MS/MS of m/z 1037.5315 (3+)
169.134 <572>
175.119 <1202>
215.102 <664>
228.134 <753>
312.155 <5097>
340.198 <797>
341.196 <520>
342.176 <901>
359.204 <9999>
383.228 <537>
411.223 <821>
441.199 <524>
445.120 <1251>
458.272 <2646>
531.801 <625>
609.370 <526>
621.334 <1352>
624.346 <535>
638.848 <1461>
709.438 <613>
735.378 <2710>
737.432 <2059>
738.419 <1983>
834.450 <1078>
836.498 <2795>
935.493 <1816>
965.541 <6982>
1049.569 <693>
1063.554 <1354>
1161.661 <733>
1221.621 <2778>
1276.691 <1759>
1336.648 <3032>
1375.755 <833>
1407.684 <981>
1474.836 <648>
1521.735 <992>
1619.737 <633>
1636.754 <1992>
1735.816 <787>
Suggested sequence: VQGPK[Carbamidomethyl]GLVEPVDVVDNADGTQTVNYVPSR
Posterior probability: 0.55
Alternative assignments: [Carbamidomethyl]-VQGPKGLVEPVDVVDNADGTQTVNYVPSR (0.10); none of these (0.35)
Observed mass: 3109.573 Da
Matched peaks, assuming the first: y1 = 175.119, y3 = 359.204, y4 = 458.272, y5 = 621.334, y6 = 735.378, y7 = 834.450, y8 = 935.493, y9 = 1063.554, y11 = 1221.621, y12 = 1336.648, y13 = 1407.684, y14 = 1521.735, y15 = 1636.754, y16 = 1735.816, b2 = 228.134, b6 = 624.346, b7 = 737.432, b8 = 836.498, b9 = 965.541, b10++ = 531.801, b11 = 1161.661, b12 = 1276.691, b12++ = 638.848, b13 = 1375.755, b14 = 1474.836, y3-H2O = 341.196, y3-NH3 = 342.176, y15-NH3 = 1619.737, a7 = 709.438, int. VD = 215.102, int. PVD = 312.155, int. GPK[Carbamidomethyl] = 340.198, int. PVDV = 411.223, int. EPVD = 441.199

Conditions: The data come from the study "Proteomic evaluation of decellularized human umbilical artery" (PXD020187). Origin (species): Homo sapiens. Experimental condition: material: umbilical artery; treatment: native (not decellularized). The digesting enzyme was trypsin. The spectra come from LTQ, and fragmentation was by HCD.